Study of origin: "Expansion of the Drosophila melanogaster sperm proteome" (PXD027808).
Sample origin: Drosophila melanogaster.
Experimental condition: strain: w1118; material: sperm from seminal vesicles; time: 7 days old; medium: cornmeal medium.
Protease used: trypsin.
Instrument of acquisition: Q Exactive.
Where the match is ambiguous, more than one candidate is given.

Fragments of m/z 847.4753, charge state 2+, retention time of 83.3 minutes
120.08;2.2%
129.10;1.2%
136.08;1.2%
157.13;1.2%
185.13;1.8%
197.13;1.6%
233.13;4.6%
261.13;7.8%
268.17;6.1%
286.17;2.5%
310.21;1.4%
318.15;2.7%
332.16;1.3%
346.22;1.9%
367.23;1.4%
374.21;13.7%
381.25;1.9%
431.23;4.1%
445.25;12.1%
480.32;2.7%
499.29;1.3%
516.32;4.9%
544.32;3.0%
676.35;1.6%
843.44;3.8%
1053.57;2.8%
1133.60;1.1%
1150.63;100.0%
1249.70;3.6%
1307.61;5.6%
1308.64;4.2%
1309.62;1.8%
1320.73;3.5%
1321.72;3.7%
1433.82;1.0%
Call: M(ox)LLAVPPIPITEMPR [0.90]
Calculated monoisotopic mass: 1692.9307 Da
Matched intensity: 84%
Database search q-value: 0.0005
Protein match: GH11706p (Dmel\CG14355, Q9VFM5)
Precursor neutral mass: 1692.936 Da
Peaks accounted for:
- internal LA-CO, 157.13
- internal LA, 185.13
- b2-CH4SO, 197.13
- a2, 233.13
- b2, 261.13
- internal AVP, 268.17
- b3-CH4SO, 310.21
- a3, 346.22
- b3, 374.21
- b4-CH4SO, 381.25
- b4, 445.25
- b5-CH4SO, 480.32
- a5, 516.32
- b5, 544.32
- y7, 843.44
- y9, 1053.57
- y10-NH3, 1133.60
- y10, 1150.63
- y11, 1249.70
- y12, 1320.73
- y13, 1433.82